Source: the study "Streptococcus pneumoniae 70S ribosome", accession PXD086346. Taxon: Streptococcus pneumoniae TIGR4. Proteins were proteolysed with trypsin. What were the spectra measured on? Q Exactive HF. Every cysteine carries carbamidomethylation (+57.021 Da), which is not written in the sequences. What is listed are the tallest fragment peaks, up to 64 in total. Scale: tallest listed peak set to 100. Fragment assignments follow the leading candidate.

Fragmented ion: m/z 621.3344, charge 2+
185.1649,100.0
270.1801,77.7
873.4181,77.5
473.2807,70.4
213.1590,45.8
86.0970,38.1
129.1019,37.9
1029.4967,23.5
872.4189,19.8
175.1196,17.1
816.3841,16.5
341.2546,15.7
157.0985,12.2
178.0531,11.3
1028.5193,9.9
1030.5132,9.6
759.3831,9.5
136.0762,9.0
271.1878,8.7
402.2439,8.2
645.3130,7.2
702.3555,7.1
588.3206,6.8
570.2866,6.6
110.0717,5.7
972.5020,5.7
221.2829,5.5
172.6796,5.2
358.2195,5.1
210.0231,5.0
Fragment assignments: 175.1196: y1, 402.2439: y3, 473.2807: y4, 588.3206: y5, 702.3555: y7, 759.3831: y8, 816.3841: y9, 873.4181: y10, 972.5020: y11, 1029.4967: y12, 213.1590: b2, 270.1801: b3, 185.1649: a2, 129.1019: internal GV-CO, 157.0985: internal GV, 86.0970: Imm-L/I
Suggested sequence: VIGVGGGGGN(+0.98)AINR - very likely, 95%
Mods: deamidation on N10; Formula: C51H88N18O18; Calculated mass: 1240.6524 Da; Mass error: +1.5 ppm; Explained intensity: 82%; Cleavages seen: 10 of 13; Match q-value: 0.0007; Observed mass: 1240.654 Da; Order taken from the database: V1-I2, I12-N13